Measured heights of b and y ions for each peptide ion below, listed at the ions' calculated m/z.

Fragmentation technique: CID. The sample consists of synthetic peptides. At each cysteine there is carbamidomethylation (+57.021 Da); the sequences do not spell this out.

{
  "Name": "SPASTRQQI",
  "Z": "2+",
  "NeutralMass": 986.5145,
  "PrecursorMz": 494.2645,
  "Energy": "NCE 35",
  "mz_values": [185.092,256.129,260.160,300.659,343.161,364.688,366.704,388.219,402.222,428.717,444.209,450.749,544.320,600.310,645.368,728.369,732.400,803.437,856.427,900.490],
  "intensity_values": [23,32,4,1,12,4,3,4,16,100,4,62,23,18,41,19,61,40,8,1],
  "assignment": ["b2","b3","y2","b6^2","b4","b7^2","y6^2","y3","y7^2","b8^2","b5","y8^2","y4","b6","y5","b7","y6","y7","b8","y8"]
}

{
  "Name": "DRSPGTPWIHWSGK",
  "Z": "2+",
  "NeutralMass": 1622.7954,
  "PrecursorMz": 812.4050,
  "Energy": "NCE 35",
  "mz_values": [272.135,291.166,356.175,359.167,449.214,456.220,457.238,477.246,505.756,505.764,513.242,574.286,584.799,614.289,614.305,633.325,667.325,676.841,710.841,711.342,727.389,739.352,754.891,897.421,913.468,1010.505,1010.521,1111.568,1147.564,1168.590,1265.643,1333.644,1352.675,1420.676,1477.697],
  "intensity_values": [6,8,1,6,1,1,1,27,3,3,2,29,1,65,65,2,36,2,16,11,11,16,100,20,2,98,98,3,42,3,12,16,6,2,1],
  "assignment": ["b2","y3","b7^2","b3","b8^2","b4","y7^2","y4","b9^2","y8^2","b5","b10^2","y10^2","b6","y5","y11^2","b11^2","y12^2","b12^2","b7","y6","b13^2","y13^2","b8","y7","b9","y8","y9","b10","y10","y11","b11","y12","b12","b13"]
}

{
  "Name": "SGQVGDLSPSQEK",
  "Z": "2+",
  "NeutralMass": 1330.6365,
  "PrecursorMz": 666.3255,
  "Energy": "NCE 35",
  "mz_values": [273.119,276.155,338.169,372.188,404.214,429.209,452.225,491.246,530.269,544.236,588.299,594.299,657.320,675.331,744.352,788.415,841.405,903.442,928.437,960.463,1056.496,1059.532,1185.538,1187.590],
  "intensity_values": [17,4,1,20,2,6,1,5,2,14,84,11,82,68,36,24,1,21,3,100,6,36,6,1],
  "assignment": ["b3","y2","y6^2","b4","y3","b5","y8^2","y4","y10^2","b6","y5","y11^2","b7","y6","b8","y7","b9","y8","b10","y9","b11","y10","b12","y11"]
}

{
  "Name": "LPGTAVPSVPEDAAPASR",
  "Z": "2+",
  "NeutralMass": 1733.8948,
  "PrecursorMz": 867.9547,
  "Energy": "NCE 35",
  "mz_values": [262.151,268.166,333.188,369.213,430.241,440.250,457.222,501.278,506.757,539.319,550.273,572.315,598.799,636.372,648.333,683.852,687.342,723.404,734.376,762.886,811.413,816.385,822.472,913.437,919.525,1012.506,1048.567,1099.538,1163.594,1196.591,1234.631,1295.659,1305.668,1366.696,1402.721,1467.744,1473.758,1524.765,1560.790,1621.818],
  "intensity_values": [1,1,1,1,3,2,1,1,1,15,1,8,2,1,1,1,2,1,1,1,4,1,9,32,1,2,1,3,3,100,1,8,2,3,1,1,1,1,1,1],
  "assignment": ["y2","b3","y3","b4","y4","b5","y9^2","y5","y10^2","b6","y11^2","y6","y12^2","b7","y13^2","y14^2","y7","b8","y15^2","y16^2","y17^2","y8","b9","y9","b10","y10","b11","y11","b12","y12","b13","y13","b14","y14","b15","y15","b16","y16","b17","y17"]
}